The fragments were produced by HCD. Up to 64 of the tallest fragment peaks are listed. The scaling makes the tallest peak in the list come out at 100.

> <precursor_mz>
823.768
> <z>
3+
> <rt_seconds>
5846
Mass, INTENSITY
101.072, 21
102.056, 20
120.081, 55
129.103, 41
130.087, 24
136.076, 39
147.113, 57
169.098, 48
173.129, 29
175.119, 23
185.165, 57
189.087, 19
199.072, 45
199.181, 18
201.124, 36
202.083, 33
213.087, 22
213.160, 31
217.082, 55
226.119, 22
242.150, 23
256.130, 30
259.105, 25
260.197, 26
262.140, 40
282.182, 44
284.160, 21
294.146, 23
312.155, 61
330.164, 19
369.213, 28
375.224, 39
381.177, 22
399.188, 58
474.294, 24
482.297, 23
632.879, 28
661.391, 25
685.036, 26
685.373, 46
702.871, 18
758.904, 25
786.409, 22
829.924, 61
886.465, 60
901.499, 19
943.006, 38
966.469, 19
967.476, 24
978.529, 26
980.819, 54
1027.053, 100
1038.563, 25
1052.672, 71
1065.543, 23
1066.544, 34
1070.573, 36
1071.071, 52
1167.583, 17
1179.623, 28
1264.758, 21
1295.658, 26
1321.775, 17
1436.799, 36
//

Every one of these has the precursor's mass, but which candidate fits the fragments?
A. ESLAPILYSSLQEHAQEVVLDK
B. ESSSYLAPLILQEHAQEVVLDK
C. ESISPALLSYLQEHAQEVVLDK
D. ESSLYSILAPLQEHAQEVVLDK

C

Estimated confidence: 99%
Peak assignments: 1027.053 = y18²⁺ | 312.155 = b3-H2O | 829.924 = y14²⁺ | 886.465 = y15²⁺ | 399.188 = b4-H2O | 185.165 = internal-VL-CO | 147.113 = y1 | 217.082 = b2 | 1071.071 = y19²⁺ iso1 | 169.098 = internal-PA | 685.373 = y6-NH3 | 199.072 = b2-H2O | 282.182 = internal-PAL | 129.103 = y1-H2O | 262.140 = y2 | 136.076 = imm(Y) | 375.224 = y3 | 943.006 = y16²⁺ | 201.124 = internal-SI | 1070.573 = y19²⁺ | 213.160 = internal-VL | 256.130 = internal-SPA | 173.129 = internal-SI-CO | 369.213 = internal-ISPA | 978.529 = y17²⁺ | 1295.658 = y11 | 1038.563 = y9 | 130.087 = y1-NH3 | 474.294 = y4 | 482.297 = internal-PALLS | 242.150 = internal-LQ | 786.409 = y13²⁺ | 101.072 = imm(Q) | 102.056 = a1 | 330.164 = b3 | 901.499 = y8 | 189.087 = a2